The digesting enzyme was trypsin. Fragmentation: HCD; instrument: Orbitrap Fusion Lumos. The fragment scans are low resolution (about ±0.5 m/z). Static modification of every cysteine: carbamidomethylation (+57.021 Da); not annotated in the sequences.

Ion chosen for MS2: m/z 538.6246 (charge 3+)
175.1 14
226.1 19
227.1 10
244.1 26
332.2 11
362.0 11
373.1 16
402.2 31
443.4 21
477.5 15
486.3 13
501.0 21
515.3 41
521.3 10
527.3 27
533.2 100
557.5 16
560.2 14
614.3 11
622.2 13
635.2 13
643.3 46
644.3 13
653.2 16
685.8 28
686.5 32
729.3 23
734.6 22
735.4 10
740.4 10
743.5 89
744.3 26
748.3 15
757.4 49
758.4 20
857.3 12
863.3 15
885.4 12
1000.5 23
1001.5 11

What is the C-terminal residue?
R, that is, arginine.

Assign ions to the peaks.
175.1 → y1
226.1 → b2-H2O
244.1 → b2
402.2 → y3
443.4 → y7²⁺
486.3 → b9²⁺
501.0 → y8²⁺ or b5
515.3 → y4
557.5 → y9²⁺
614.3 → b6
622.2 → y10²⁺
643.3 → y5
644.3 → y5 13C
685.8 → y12²⁺
729.3 → b7
740.4 → y6-NH3
743.5 → y13²⁺
757.4 → y6
758.4 → y6 13C
857.3 → b8
885.4 → y7
1000.5 → y8
1001.5 → y8 13C

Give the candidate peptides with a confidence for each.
{"KDGAEIDKNQINIR": 0.99}

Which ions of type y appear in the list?
y1, y3, y4, y5, y6, y7, y8, y9, y10, y12 and y13.

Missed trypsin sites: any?
The sequence shows 2: after K1 and K8.

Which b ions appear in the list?
b2, b6, b7, b8 and b9.

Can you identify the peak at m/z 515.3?
The peak at m/z 515.3 is y4: the last 4 residues (INIR), charge 1+.